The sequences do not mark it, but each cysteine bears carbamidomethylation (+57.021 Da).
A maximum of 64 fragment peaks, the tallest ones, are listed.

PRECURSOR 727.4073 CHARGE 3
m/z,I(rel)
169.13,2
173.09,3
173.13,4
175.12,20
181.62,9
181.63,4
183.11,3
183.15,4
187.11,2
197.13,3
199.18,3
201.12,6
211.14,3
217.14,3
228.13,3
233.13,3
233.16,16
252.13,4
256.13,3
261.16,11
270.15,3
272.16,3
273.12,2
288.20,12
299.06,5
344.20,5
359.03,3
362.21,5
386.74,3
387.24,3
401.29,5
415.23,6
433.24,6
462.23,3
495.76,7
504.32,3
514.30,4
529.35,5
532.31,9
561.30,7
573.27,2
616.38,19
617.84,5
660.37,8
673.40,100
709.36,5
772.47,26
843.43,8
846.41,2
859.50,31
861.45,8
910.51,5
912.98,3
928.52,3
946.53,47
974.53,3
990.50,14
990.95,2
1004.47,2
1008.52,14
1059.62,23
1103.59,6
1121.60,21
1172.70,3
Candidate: FLTAVQGGSFILSSVGSQLIR [secure, 99%]
Mods: none
Molecular formula: C99H162N26O29
Calculated monoisotopic mass: 2179.2001 Da
Precursor mass error: -0.0 ppm
Intensity explained: 82%
Backbone bonds with an ion: 17 of 20
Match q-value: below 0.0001
Measured neutral mass: 2179.200 Da
Matched peaks:
internal TA: 173.09
internal LS-CO: 173.13
y1: 175.12
internal LS-H2O: 183.11
internal SV: 187.11
internal LS: 201.12
internal VQ: 228.13
a2: 233.16
b2: 261.16
internal TAV: 272.16
internal GSQ: 273.12
y2: 288.20
b3-H2O: 344.20
b3: 362.21
y7++: 386.74
y3: 401.29
b4-H2O: 415.23
b4: 433.24
a5: 504.32
b5-H2O: 514.30
y4: 529.35
b5: 532.31
y5: 616.38
b6: 660.37
y6: 673.40
y7: 772.47
b9-H2O: 843.43
y8: 859.50
b9: 861.45
y9-H2O: 928.52
y9: 946.53
b10-H2O: 990.50
b10: 1008.52
y10: 1059.62
b11-H2O: 1103.59
b11: 1121.60
y11: 1172.70

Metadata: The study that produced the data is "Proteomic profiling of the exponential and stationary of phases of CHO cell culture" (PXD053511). Sampled organism(s): Cricetulus griseus. Proteolysis: trypsin. Instrument and fragmentation method: Orbitrap Eclipse, HCD.